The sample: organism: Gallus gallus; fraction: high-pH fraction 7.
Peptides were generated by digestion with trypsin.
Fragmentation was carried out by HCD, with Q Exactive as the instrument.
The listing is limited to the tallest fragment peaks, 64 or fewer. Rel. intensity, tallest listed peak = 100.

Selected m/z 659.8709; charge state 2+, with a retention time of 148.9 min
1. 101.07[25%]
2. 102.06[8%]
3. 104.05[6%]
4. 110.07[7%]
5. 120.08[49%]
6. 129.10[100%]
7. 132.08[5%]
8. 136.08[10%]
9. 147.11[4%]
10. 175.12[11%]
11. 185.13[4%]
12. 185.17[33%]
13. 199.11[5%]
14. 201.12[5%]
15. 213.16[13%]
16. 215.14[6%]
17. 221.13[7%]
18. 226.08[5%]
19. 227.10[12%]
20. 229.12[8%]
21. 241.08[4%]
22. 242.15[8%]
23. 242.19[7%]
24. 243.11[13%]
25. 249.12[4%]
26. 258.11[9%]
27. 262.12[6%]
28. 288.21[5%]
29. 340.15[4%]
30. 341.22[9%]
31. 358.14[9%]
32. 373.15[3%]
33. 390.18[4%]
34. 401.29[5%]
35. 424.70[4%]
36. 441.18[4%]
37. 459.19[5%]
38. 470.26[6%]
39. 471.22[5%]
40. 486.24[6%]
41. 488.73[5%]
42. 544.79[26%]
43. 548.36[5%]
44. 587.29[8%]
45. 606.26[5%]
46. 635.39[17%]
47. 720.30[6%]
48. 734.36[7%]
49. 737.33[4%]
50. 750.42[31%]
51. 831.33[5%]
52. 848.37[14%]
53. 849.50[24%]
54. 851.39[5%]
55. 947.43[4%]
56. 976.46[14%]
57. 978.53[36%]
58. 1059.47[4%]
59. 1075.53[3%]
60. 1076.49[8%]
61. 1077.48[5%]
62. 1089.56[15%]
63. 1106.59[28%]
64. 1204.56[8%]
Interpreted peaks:
175.12: y1
288.21: y2
401.29: y3
548.36: y4
635.39: y5
750.42: y6
978.53: y8
1106.59: y9
213.16: b2
341.22: b3
470.26: b4
1089.56: y9-NH3
544.79: y9-H2O²⁺
185.17: a2
201.12: int. EV-CO
229.12: int. EV
242.15: int. LQ
258.11: int. QE
101.07: imm(Q)
102.06: imm(E)
120.08: imm(F)
Proposed peptide: VLQEVDSFLIR
Confidence: 99%
Mods: none
Chemical formula: C60H99N15O18
Theoretical neutral mass: 1317.7293 Da
Cleavages seen: 9 of 10
Source protein: Zinc finger ZZ-type and EF-hand domain containing 1 (ZZEF1, A0A8V1AB20)
Organism: Gallus gallus
Measured neutral mass: 1317.727 Da
Cleavage: one end was not made by the enzyme